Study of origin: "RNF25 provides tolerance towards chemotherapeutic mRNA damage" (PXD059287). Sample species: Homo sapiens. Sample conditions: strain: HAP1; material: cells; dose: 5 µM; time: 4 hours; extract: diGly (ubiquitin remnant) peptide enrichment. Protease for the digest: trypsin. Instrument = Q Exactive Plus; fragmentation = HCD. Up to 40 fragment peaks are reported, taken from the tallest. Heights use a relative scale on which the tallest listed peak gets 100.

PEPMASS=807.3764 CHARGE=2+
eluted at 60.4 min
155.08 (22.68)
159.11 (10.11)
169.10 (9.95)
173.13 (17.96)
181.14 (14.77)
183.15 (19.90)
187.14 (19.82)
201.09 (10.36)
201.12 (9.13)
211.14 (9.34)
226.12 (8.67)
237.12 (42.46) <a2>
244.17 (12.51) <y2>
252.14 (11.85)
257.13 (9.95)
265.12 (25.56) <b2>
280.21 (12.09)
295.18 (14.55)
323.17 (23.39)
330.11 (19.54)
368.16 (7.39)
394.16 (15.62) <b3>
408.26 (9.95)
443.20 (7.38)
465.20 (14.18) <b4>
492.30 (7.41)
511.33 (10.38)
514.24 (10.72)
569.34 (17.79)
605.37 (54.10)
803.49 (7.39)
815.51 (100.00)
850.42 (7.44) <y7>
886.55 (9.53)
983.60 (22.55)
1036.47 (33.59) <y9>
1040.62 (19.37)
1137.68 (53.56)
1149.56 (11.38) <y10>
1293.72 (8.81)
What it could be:
1) TYEAIGEMFAEQPK - 90%
Elemental formula: C72H108N16O24S; Share of listed intensity explained: 22%; Cleavages seen: 6 of 13; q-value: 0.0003; Protein match: Sorting nexin-33 (SNX33, Q8WV41); Residues: 449-462; Organism: Homo sapiens; Measured neutral mass: 1612.738 Da; Order not shown by the fragments: T1-Y2, G6-E7, M8-Q12, P13-K14